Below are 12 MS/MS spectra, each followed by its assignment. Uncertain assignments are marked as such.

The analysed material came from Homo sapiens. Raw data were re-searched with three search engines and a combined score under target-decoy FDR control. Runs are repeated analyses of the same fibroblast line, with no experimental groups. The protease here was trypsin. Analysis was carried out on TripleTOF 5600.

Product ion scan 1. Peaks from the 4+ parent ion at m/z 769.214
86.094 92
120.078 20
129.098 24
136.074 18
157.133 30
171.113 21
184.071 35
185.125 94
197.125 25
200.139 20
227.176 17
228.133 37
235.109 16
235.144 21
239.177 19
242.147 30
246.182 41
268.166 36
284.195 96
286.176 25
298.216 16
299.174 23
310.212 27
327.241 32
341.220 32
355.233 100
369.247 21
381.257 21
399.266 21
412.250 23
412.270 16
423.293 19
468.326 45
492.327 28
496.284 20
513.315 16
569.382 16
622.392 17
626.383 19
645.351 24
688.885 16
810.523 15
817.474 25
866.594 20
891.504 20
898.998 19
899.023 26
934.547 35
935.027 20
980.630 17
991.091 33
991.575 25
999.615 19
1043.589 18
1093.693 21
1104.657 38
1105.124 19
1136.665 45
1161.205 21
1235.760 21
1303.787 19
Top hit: LAVAILTAINLLAYVADLVHSAHLVFVKV, strong, 90%
Calculated mass: 3072.8103 Da | Protein: Myeloid-associated differentiation marker (MYADM, Q96S97) | Precursor neutral mass: 3072.827 Da
Peaks accounted for:
- 86.094: imm. L/I
- 120.078: imm. F
- 136.074: imm. Y
- 157.133: a2
- 171.113: AV internal
- 185.125: b2
- 200.139: IN-CO internal
- 227.176: IL internal
- 228.133: IN internal
- 235.109: AY internal
- 246.182: y2
- 268.166: LTA-H2O internal
- 284.195: b3
- 286.176: LTA internal
- 327.241: y3-H2O
- 341.220: INL internal
- 355.233: b4
- 468.326: b5
- 492.327: y4
- 817.474: y15²⁺
- 898.998: y16²⁺
- 980.630: b10
- 999.615: y9
- 1093.693: b11
- 1136.665: y10

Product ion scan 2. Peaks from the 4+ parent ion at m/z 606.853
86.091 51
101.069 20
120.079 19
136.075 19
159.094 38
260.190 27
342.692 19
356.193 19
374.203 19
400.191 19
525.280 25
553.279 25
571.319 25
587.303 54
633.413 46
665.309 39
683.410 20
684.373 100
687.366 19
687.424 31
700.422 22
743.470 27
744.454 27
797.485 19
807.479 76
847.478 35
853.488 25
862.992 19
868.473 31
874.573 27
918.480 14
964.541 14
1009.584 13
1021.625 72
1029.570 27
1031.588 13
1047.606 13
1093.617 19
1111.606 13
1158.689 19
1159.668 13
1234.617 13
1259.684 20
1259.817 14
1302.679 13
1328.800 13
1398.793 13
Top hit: LRPFFWLSPLASLVIPPVTDR, weak, 45%
Precursor neutral mass: 2423.383 Da
Peaks accounted for:
- 120.079: imm. F
- 159.094: imm. W
- 342.692: y6²⁺
- 587.303: y5
- 684.373: y6
- 847.478: b6
- 1009.584: y9
- 1029.570: y18²⁺

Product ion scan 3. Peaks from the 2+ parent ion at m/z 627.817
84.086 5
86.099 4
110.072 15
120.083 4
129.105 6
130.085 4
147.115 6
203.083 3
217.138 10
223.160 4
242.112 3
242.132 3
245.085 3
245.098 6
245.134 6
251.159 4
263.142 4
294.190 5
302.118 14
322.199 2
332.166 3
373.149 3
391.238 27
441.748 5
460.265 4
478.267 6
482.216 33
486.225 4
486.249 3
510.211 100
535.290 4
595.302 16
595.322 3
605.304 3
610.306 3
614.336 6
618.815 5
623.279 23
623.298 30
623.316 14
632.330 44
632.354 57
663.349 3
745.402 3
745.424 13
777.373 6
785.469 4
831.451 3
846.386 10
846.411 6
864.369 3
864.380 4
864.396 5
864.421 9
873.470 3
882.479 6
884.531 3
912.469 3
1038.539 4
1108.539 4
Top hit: M(ox)ALNSLMSLMK, moderate, 75%; else MALNSLM(ox)SLMK, very weak, 10%
Localization is not certain.
Protein: Serine/threonine-protein kinase ATR (ATR, Q13535) | Precursor neutral mass: 1253.619 Da
Peaks accounted for for the leading candidate:
- 86.099: imm. L/I
- 130.085: y1-NH3
- 147.115: y1
- 332.166: b3
- 391.238: y3
- 460.265: y4-H2O
- 478.267: y4
- 618.815: parent-H2O²⁺
- 777.373: b7
- 846.386: b8-H2O
- 864.396: b8
- 1108.539: b10

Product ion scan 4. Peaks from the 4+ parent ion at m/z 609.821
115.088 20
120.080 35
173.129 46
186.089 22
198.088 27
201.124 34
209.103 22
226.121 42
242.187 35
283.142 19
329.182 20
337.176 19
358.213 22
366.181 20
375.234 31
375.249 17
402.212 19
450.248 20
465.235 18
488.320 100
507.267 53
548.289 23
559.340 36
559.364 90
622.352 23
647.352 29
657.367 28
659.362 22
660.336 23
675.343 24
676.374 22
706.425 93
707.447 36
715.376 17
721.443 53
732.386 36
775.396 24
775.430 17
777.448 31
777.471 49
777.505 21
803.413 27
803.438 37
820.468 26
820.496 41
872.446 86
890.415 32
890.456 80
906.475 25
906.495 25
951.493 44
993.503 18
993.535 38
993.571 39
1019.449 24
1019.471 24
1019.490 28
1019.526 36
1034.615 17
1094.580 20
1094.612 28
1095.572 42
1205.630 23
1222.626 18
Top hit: AHLQGPAGASVAGPQTSEAFAITVR, very strong, 99%
Calculated mass: 2435.2557 Da | Protein: Chondroitin sulfate proteoglycan 4 (CSPG4, Q6UVK1) | Precursor neutral mass: 2435.255 Da
Peaks accounted for:
- 120.080: imm. F
- 173.129: TV-CO internal
- 186.089: QG internal
- 201.124: TV internal
- 209.103: b2
- 283.142: QGP internal
- 329.182: b7-H2O²⁺
- 358.213: y3-NH3
- 375.234: y3
- 402.212: b9²⁺
- 450.248: b4
- 488.320: y4
- 507.267: b5
- 559.364: y5
- 706.425: y6
- 715.376: y14-H2O²⁺
- 732.386: b8
- 777.471: y7
- 803.413: b9
- 872.446: b10-H2O
- 890.456: b10
- 906.495: y8
- 993.535: y9
- 1094.580: y10
- 1205.630: y11-NH3
- 1222.626: y11

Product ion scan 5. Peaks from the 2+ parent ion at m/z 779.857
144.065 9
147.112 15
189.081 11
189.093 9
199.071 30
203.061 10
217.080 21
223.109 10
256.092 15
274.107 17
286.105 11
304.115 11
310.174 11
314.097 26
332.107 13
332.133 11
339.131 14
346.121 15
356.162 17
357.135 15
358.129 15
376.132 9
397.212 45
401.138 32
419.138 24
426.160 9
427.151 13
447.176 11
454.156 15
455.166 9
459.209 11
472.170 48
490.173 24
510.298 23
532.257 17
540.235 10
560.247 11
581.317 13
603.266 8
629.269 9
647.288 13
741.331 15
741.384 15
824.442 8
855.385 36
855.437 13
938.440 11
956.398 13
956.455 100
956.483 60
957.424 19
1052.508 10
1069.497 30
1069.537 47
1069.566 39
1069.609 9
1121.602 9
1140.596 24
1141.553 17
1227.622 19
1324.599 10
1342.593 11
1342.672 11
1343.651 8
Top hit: DTDSAITNC(cam)ALSYK, very strong, 99%
Calculated mass: 1557.6981 Da | Protein: Tenascin (TNC, P24821) | Precursor neutral mass: 1557.699 Da
Peaks accounted for:
- 147.112: y1
- 199.071: b2-H2O
- 217.080: b2
- 304.115: a3
- 310.174: y2
- 314.097: b3-H2O
- 332.107: b3
- 397.212: y3
- 419.138: b4
- 472.170: b5-H2O
- 490.173: b5
- 510.298: y4
- 603.266: b6
- 938.440: y8-H2O
- 956.455: y8
- 1052.508: y9-NH3
- 1069.537: y9
- 1227.622: y11
- 1324.599: y12-H2O

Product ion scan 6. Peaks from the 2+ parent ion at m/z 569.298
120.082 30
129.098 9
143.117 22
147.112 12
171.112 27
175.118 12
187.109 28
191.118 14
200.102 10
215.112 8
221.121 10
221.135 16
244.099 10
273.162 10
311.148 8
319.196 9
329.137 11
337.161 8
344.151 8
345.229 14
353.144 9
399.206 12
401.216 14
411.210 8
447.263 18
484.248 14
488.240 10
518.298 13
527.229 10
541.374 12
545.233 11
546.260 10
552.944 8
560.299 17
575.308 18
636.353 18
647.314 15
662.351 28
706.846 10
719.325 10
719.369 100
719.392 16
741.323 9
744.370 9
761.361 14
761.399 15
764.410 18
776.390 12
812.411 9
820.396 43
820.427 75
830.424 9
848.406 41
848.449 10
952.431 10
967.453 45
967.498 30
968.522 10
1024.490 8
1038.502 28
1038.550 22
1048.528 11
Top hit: VAFTGSTEIGR, very strong, 99%
Calculated mass: 1136.5826 Da | Protein: Aldehyde dehydrogenase, mitochondrial (ALDH2, P05091) | Precursor neutral mass: 1136.581 Da
Peaks accounted for:
- 120.082: imm. F
- 143.117: a2
- 171.112: b2
- 175.118: y1
- 215.112: y2-NH3
- 345.229: y3
- 401.216: b4-H2O
- 484.248: y9²⁺
- 560.299: parent-H2O²⁺
- 575.308: y5
- 662.351: y6
- 719.369: y7
- 820.427: y8
- 967.498: y9
- 1038.502: y10

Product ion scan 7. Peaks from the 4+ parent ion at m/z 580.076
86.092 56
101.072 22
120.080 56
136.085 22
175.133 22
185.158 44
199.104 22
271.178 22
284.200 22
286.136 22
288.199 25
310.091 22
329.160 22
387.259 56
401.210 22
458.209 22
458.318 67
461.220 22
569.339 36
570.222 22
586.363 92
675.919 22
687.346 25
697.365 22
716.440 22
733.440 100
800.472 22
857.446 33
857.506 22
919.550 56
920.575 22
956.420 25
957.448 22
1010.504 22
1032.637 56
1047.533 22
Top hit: VIAGTIDQTTGEVLSVFQAVLR, strong, 90%
Calculated mass: 2316.2689 Da | Protein: Dystonin (DST, Q03001) | Precursor neutral mass: 2316.275 Da
Peaks accounted for:
- 101.072: imm. Q
- 120.080: imm. F
- 271.178: y2-NH3
- 284.200: b3
- 288.199: y2
- 458.318: y4
- 569.339: y5-NH3
- 586.363: y5
- 733.440: y6
- 919.550: y8
- 1032.637: y9

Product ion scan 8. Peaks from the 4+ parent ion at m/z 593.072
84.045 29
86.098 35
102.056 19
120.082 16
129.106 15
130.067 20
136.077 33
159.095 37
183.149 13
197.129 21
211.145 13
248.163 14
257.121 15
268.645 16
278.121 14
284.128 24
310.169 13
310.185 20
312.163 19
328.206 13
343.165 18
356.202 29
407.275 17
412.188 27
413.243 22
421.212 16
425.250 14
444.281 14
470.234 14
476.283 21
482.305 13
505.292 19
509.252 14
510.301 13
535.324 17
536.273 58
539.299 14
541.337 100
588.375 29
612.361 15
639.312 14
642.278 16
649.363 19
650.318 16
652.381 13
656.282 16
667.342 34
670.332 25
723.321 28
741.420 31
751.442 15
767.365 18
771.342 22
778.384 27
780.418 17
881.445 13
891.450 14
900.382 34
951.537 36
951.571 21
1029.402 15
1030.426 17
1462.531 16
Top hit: AGAGVPGEQPVDLNLPLEAPPISK, strong, 90%
Calculated mass: 2368.2638 Da | Protein: Protein AHNAK2 (AHNAK2, Q8IVF2) | Precursor neutral mass: 2368.259 Da
Peaks accounted for:
- 84.045: imm. E-H2O
- 86.098: imm. L/I
- 102.056: imm. E
- 257.121: b4
- 444.281: y4
- 476.283: y9²⁺
- 541.337: y5
- 612.361: y6
- 639.312: b8
- 741.420: y7
- 767.365: b9
- 951.537: y9

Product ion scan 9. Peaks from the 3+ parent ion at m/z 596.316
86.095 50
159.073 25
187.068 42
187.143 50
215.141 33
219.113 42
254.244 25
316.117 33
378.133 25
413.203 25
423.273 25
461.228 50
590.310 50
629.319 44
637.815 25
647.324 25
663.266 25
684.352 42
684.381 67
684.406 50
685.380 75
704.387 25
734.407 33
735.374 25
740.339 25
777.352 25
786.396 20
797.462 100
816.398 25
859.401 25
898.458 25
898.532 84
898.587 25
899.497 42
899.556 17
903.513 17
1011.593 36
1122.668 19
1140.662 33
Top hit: GEEFALEITIFNYLK, strong, 90%
Calculated mass: 1785.9189 Da | Protein: CD109 antigen (CD109, Q6YHK3) | Precursor neutral mass: 1785.926 Da
Peaks accounted for:
- 86.095: imm. L/I
- 316.117: b3
- 590.310: parent-H2O³⁺
- 684.381: y5
- 797.462: y6
- 1011.593: y8

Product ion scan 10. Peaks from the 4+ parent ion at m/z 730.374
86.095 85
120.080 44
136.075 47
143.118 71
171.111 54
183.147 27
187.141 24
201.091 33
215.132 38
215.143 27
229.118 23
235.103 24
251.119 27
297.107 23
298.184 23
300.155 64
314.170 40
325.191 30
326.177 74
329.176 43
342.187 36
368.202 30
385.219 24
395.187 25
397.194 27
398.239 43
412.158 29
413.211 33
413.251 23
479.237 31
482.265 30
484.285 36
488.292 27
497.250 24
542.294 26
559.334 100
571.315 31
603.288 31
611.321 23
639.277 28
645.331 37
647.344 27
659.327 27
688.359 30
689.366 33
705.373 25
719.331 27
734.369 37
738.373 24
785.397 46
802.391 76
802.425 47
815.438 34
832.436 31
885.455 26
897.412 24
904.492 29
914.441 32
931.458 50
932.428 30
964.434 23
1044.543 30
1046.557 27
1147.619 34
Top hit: AVEIYASVAQLSPLDSETLENEANNIK, strong, 90%
Calculated mass: 2917.4557 Da | Protein: Laminin subunit gamma-1 (LAMC1, P11047) | Precursor neutral mass: 2917.467 Da
Peaks accounted for:
- 86.095: imm. L/I
- 136.075: imm. Y
- 143.118: a2
- 171.111: b2
- 300.155: b3
- 488.292: y4
- 542.294: y5-NH3
- 647.344: b6
- 688.359: y6
- 734.369: b7
- 802.391: y7
- 815.438: b8-H2O
- 904.492: b9
- 931.458: y8
- 1044.543: y9

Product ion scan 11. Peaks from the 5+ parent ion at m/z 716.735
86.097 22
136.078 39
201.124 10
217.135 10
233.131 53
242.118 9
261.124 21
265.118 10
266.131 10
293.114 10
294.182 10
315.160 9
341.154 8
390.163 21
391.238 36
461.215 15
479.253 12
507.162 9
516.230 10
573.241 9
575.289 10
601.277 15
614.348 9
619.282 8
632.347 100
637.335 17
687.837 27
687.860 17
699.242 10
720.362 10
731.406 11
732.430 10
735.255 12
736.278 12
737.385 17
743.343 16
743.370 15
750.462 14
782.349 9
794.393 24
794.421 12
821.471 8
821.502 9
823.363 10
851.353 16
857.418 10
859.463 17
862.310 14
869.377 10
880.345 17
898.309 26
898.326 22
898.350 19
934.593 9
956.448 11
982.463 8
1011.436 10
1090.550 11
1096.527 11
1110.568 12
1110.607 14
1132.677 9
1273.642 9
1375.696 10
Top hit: DGSC(cam)SVEYIPYEAGTYSLNVTYGGHQVPGSPFK, strong, 90%
Calculated mass: 3578.6300 Da | Protein: Filamin-A (FLNA, P21333) | Precursor neutral mass: 3578.639 Da
Peaks accounted for:
- 86.097: imm. L/I
- 136.078: imm. Y
- 294.182: y2
- 390.163: PYE internal
- 391.238: y3
- 632.347: y6
- 687.837: y13²⁺
- 731.406: y7
- 735.255: b7
- 737.385: y14²⁺
- 794.393: y15²⁺
- 859.463: y8
- 898.326: b8
- 1090.550: y21²⁺
- 1110.568: y11
- 1273.642: y12

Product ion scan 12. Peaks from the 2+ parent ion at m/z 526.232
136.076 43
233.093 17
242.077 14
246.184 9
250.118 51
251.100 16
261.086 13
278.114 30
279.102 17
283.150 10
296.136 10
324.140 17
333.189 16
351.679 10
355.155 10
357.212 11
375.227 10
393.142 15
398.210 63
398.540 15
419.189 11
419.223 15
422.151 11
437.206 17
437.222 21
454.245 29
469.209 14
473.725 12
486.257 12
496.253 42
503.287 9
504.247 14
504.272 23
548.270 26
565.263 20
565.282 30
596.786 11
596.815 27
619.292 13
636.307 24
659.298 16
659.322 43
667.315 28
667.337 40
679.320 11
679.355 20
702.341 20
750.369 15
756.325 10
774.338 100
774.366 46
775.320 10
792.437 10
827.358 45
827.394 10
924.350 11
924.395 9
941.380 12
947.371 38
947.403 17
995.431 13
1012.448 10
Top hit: NYDYYASR, very strong, 99%
Calculated mass: 1050.4407 Da | Protein: 3'(2'),5'-bisphosphate nucleotidase 1 (BPNT1, O95861) | Precursor neutral mass: 1050.449 Da
Peaks accounted for:
- 136.076: imm. Y
- 250.118: a2
- 261.086: b2-NH3
- 278.114: b2
- 333.189: y3
- 393.142: b3
- 469.209: y7²⁺
- 496.253: y4
- 659.322: y5
- 756.325: y6-H2O
- 774.338: y6